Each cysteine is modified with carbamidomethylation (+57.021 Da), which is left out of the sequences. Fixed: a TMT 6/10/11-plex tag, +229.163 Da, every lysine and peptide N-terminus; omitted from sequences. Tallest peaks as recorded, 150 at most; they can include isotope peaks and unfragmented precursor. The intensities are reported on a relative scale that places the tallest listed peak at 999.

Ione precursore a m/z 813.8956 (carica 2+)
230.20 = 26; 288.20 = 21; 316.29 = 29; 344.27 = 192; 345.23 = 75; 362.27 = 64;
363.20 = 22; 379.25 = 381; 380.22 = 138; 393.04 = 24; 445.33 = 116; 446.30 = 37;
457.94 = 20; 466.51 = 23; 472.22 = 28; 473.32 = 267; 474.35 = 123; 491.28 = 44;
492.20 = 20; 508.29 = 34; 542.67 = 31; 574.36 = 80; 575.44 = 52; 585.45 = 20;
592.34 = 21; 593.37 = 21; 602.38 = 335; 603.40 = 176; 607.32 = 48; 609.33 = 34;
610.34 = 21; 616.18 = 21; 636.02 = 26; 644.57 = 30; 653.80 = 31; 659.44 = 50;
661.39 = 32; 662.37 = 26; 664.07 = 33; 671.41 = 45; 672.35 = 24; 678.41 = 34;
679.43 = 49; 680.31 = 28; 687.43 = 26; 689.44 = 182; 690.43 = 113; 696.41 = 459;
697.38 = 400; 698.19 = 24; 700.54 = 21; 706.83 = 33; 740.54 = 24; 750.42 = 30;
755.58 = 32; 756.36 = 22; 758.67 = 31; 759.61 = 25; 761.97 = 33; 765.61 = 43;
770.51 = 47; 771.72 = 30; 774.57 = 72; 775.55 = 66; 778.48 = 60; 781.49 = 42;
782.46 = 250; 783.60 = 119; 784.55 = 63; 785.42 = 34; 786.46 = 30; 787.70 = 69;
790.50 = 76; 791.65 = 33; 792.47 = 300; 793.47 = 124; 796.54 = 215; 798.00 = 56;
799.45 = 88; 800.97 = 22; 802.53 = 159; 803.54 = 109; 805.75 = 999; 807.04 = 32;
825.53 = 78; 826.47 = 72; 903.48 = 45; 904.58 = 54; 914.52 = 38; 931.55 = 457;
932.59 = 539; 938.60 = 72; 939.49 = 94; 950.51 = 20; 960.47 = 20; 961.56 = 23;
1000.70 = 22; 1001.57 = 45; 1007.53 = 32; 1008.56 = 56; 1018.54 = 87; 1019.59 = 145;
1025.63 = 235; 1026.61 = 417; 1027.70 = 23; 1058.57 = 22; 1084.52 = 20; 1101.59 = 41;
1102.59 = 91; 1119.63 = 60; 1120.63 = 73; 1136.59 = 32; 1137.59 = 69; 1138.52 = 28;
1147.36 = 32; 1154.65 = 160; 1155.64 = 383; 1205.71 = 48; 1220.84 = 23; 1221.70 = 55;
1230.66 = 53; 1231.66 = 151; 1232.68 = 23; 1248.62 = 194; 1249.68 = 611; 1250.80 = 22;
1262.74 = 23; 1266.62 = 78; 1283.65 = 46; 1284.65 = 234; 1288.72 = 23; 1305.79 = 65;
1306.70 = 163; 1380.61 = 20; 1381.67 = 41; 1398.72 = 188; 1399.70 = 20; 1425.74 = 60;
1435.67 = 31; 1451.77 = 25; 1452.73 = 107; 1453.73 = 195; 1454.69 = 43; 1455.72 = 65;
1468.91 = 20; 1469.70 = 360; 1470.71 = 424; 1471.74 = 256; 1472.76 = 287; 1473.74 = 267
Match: NEESLESTEGFR
Reliability: secure, 99%
Modifications: only the fixed ones
Chemical formula: C65[13C]4H108N17[15N]O27
Explained intensity: 34%
Bonds covered: 11 of 11
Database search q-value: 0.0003
Protein match: Calcineurin-binding protein cabin-1 (CABIN1, Q9Y6J0)
Taxon: Homo sapiens
Peak annotations:
  696.41 y6
  931.55 b6
  379.25 y3
  602.38 b3
  473.32 b2
  1025.63 y9
  1248.62 b9
  344.27 b1
  689.44 b4
  603.40 b3 iso1
  1154.65 y10
  802.53 b5
  1231.66 b9-17
  380.22 y3 iso1
  445.33 a2
  1452.73 b11
  1102.59 b8-17
  1018.54 b7
  574.36 a3
  825.53 y7
  1266.62 y11-17
  774.57 a5
  938.60 y8
  1137.59 y10-17
  1305.79 b10
  362.27 y3-17
  1119.63 b8
  1008.56 y9-17
  1230.66 b9-18
  1283.65 y11
  1001.57 b7-17
  671.41 b4-18
  491.28 y4-17
  1101.59 b8-18
  914.52 b6-17
  609.33 y5
  678.41 y6-18
  508.29 y4
  1007.53 y9-18
  1136.59 y10-18
  661.39 a4
  1435.67 b11-17
  316.29 a1
  1138.52 y10-17 iso1
  1288.72 b10-17
  1232.68 b9-17 iso1
  363.20 y3-17 iso1
  592.34 y5-17
  585.45 b3-17

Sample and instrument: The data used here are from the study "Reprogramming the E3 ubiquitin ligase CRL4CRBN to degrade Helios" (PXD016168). Sample from Homo sapiens. Sample conditions: run type: fraction series; strain: Jurkat; material: cells; health: T-cell acute lymphoblastic leukemia cell line; time: 4 hours; tmt channels: vehicle (DMSO) x3, ALV1 1 µM, ALV2 1 µM; fraction: 13. The proteins underwent trypsin digestion. Precursors were fragmented using CID; instrument: Orbitrap Fusion Lumos. Fragment masses are of low resolution, good to about 0.5 m/z.